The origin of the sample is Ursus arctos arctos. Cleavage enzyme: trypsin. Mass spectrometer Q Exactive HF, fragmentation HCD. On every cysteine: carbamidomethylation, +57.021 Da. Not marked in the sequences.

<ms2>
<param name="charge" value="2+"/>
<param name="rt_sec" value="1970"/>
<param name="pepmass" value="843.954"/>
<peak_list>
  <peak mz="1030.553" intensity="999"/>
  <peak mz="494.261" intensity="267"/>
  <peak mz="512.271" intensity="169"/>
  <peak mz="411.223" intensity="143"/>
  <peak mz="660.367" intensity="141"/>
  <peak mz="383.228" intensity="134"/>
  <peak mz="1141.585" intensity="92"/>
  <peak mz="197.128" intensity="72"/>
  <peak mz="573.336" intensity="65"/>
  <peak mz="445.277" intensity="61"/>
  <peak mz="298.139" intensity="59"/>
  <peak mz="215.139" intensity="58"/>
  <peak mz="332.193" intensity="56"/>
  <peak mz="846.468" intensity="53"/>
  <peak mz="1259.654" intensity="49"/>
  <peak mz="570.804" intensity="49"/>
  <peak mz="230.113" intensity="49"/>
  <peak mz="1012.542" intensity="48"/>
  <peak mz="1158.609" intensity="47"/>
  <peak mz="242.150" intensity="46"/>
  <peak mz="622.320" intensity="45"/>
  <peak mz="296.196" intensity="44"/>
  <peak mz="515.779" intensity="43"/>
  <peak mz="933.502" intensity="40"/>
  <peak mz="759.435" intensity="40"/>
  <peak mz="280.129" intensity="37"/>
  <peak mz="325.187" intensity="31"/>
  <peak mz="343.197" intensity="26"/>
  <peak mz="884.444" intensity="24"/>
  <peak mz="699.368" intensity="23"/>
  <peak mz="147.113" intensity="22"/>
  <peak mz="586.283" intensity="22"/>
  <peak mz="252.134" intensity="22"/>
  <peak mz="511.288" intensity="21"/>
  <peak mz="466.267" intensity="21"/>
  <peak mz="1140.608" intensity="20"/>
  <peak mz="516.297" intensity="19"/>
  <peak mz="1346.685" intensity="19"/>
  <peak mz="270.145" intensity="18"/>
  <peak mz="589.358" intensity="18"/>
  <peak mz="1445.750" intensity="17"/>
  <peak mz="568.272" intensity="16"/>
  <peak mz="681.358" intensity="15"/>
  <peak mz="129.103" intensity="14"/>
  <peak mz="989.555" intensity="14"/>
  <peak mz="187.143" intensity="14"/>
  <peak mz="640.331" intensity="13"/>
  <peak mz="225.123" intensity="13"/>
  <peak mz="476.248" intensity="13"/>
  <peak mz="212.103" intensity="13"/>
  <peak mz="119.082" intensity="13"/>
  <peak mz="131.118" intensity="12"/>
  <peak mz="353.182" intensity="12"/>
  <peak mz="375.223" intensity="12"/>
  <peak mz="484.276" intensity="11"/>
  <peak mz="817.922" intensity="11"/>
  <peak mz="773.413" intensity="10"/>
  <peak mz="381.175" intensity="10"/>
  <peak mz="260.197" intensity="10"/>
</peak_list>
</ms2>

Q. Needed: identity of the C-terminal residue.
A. Lysine, written K.

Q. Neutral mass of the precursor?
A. Using (m/z − 1.00728) × 2, the mass is 1685.893 Da.

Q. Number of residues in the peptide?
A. Its length is 17 residues.

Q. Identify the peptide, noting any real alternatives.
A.
* QSVLTQPSSVSGALGQK, 99%

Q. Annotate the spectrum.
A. 129.103 [y1-H2O]; 147.113 [y1]; 187.143 [int(LT-CO)]; 197.128 [int(LT-H2O)]; 212.103 [int(TQ-H2O)]; 215.139 [int(LT)]; 230.113 [int(TQ)]; 242.150 [int(GAL)]; 298.139 [b3-NH3]; 325.187 [int(LTQ-H2O)]; 332.193 [y3]; 343.197 [int(LTQ)]; 411.223 [b4-NH3]; 445.277 [y4]; 511.288 [b5-H2O]; 512.271 [b5-NH3]; 515.779 [y11(2+)]; 570.804 [y12-H2O(2+)]; 573.336 [y6]; 640.331 [b6-NH3]; 660.367 [y7]; 759.435 [y8]; 846.468 [y9]; 933.502 [y10]; 1012.542 [y11-H2O]; 1030.553 [y11]; 1140.608 [y12-H2O]; 1141.585 [y12-NH3]; 1158.609 [y12]; 1259.654 [y13]